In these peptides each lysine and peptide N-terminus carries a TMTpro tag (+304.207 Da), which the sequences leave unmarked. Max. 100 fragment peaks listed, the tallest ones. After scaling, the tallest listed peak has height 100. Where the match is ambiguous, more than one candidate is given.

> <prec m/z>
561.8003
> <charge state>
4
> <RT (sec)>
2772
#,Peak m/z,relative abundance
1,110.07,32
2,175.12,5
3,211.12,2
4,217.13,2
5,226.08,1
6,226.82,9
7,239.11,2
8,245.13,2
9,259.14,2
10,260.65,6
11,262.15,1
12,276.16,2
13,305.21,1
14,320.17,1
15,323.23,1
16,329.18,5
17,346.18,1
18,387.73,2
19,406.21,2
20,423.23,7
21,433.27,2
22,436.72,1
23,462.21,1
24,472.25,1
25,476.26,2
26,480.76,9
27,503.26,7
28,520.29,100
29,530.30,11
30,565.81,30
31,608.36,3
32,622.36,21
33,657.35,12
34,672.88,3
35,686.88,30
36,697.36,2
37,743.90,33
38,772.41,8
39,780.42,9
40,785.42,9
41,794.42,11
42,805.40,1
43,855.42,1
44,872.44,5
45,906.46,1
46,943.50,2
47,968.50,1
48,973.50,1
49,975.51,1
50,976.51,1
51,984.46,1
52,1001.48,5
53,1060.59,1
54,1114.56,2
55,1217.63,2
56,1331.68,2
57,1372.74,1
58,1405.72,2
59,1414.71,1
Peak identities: y1 +R 175.12 | y2 +T 276.16 | y3 +F 423.23 | y4 +P 520.29 | y4++ 260.65 | y5 +H 657.35 | y5++ 329.18 | y7 +NT 872.44 | y7++ 436.72 | y8 +E 1001.48 | y9 +L 1114.56 | y16++ 906.46 | b1 +Q 433.27 | b4++ +ANR 387.73 | b6++ +GE 480.76 | b7++ +V 530.30 | b8++ +A 565.81 | b9++ +L 622.36 | b10 +E 1372.74 | b10++ 686.88 | b11++ +N 743.90 | b12++ +T 794.42 | y2-NH3 259.14 | y3-NH3 406.21 | y4-NH3 503.26 | y5-H2O++ 320.17 | y7-NH3 855.42 | y14-NH3++ 805.40 | b6-NH3 943.50 | b6-NH3++ 472.25 | b12-H2O++ 785.42 | b15-NH3++ 976.51 | int(TH-CO) 211.12 | int(PF-CO) 217.13 | int(TH) 239.11 | int(PF) 245.13 | int(PFT) 346.18 | immonium H 110.07 | whole tag 305.21
Rank 1: QANRGEVALENTHPFTR (99%)
Modified residues: only the fixed ones
Formula: C90[13C]7H155N29[15N]2O30
Monoisotopic mass: 2243.1732 Da
Mass error: -0.5 ppm
Explained intensity: 87%
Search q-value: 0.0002
Measured neutral mass: 2243.172 Da

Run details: The proteins were cleaved with trypsin. The instrument in this experiment was Orbitrap Fusion Lumos.